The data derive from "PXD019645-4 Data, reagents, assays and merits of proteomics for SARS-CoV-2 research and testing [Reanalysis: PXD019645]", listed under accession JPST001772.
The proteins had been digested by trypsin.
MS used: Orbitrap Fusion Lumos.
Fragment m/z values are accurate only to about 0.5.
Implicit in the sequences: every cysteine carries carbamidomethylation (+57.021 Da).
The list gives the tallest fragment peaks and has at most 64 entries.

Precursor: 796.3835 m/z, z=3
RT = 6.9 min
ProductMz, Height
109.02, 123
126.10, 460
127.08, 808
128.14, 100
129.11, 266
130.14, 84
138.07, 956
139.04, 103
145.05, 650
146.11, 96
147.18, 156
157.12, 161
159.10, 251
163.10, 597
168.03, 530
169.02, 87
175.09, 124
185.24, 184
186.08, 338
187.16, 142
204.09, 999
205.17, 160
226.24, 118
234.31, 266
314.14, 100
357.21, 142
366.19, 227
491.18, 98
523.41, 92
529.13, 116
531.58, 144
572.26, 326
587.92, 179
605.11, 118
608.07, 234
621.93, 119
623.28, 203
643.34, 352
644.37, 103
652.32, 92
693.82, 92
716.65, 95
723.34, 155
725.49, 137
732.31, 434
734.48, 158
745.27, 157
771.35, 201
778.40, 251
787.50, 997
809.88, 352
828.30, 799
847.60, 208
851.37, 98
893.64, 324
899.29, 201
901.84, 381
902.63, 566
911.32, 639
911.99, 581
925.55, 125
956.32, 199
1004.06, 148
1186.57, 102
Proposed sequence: SLHAGPPSEGALGEGAGAGGAAGGGPER
Conf.: very likely, 90%
PTMs: none | Molecular formula: C98H155N33O37 | Share of listed intensity explained: 17% | Bonds covered: 9 of 27 | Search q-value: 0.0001 | Neutral mass: 2386.129 Da | Stretches of unproven order: S1-G13, G15-A16, G20-A21, G23-E27
Fragment matches:
828.30 y10
643.34 y7
572.26 y6
899.29 y11
771.35 y9
956.32 y12
587.92 b13²⁺
157.12 y1-H2O
745.27 b17²⁺
175.09 y1
644.37 y7 iso1
716.65 b16²⁺
652.32 b14²⁺